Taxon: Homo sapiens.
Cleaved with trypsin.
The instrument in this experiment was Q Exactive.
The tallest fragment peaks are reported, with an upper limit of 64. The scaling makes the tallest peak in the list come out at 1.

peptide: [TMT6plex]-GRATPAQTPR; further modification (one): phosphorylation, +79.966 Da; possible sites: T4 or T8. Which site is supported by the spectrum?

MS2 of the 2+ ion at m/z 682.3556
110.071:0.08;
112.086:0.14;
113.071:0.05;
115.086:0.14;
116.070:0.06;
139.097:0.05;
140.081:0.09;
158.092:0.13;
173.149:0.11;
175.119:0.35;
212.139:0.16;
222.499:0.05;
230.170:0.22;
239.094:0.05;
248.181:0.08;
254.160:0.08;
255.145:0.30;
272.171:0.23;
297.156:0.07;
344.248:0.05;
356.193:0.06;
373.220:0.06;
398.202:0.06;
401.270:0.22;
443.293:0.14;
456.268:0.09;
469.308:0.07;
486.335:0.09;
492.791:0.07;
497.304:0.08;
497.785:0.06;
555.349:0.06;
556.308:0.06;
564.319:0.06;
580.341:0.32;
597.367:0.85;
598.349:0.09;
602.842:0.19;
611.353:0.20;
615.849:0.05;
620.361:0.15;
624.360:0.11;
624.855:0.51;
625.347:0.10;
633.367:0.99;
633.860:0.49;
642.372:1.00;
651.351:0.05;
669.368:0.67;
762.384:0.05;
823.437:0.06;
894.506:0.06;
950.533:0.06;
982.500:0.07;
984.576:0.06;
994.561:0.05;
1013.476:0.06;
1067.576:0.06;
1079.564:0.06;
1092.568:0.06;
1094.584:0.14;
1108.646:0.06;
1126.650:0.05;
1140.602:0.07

It is on T4, making the peptide [TMT6plex]-GRAT[Phospho]PAQTPR. On the basis of y_3 at 373.220 and y_6 at 669.368, the site that fits is T4, not T8.

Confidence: probable, 95%
Assignments: 175.119 y_1; 272.171 y_2; 373.220 y_3; 669.368 y_6; 443.293 b_2; 158.092 y_1-17; 254.160 y_2-18; 255.145 y_2-17; 356.193 y_3-17; 651.351 y_6-18; 823.437 y_8-98; 497.304 b_3-17; 597.367 b_4-98; 994.561 b_8-98; 497.785 b_8-98(2+); 486.335 a_3; 633.367 prec-98(2+); 297.156 int(PAQ); 398.202 int(PAQT); 112.086 R-17 immonium; 230.170 tag ion